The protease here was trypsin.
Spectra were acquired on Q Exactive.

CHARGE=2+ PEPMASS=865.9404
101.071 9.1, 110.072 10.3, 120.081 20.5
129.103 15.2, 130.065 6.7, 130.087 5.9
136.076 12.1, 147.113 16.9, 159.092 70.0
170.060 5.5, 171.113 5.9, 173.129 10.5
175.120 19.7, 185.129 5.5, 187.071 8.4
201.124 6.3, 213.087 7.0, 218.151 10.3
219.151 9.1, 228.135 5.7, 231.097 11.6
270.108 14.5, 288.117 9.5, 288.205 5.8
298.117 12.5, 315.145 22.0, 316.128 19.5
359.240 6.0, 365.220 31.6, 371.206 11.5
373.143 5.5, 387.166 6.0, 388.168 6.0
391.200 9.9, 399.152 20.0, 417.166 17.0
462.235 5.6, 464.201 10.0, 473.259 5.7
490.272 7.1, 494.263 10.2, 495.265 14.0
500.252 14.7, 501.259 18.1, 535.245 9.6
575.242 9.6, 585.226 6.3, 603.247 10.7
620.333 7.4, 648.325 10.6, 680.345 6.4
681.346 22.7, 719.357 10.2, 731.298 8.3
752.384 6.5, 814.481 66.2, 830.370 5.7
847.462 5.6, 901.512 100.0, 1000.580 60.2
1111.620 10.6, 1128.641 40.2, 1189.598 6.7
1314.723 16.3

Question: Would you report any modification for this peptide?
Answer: Modifications to report: none.

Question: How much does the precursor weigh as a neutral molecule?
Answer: From (m/z − 1.00728) × 2 we get 1729.866 Da.

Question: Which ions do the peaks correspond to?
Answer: y1 = 175.120 | y2 = 288.205 | y3 = 359.240 | y8 = 814.481 | y9 = 901.512 | y10 = 1000.580 | y11 = 1128.641 | y12 = 1314.723 | b2 = 187.071 | b3 = 288.117 | b4 = 417.166 | b5 = 603.247 | b6 = 731.298 | b7 = 830.370 | y11-NH3 = 1111.620 | b3-H2O = 270.108 | b4-H2O = 399.152 | b5-H2O = 585.226 | internal-VA = 171.113 | internal-TV-CO = 173.129 | internal-AL = 185.129 | internal-TV = 201.124 | internal-TE-H2O = 213.087 | internal-QV = 228.135 | internal-TE = 231.097 | internal-WQ = 315.145 | internal-EW = 316.128 | imm(Q) = 101.071 | imm(W) = 159.092

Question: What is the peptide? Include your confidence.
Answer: ADTEWQVSPGTTVALR
ID confidence: 0.99

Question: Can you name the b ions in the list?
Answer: b2, b3, b4, b5, b6 and b7.

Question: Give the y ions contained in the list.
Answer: y1, y2, y3, y8, y9, y10, y11 and y12.

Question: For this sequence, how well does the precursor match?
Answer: Calculated m/z 865.9390 implies an error of +1.6 ppm.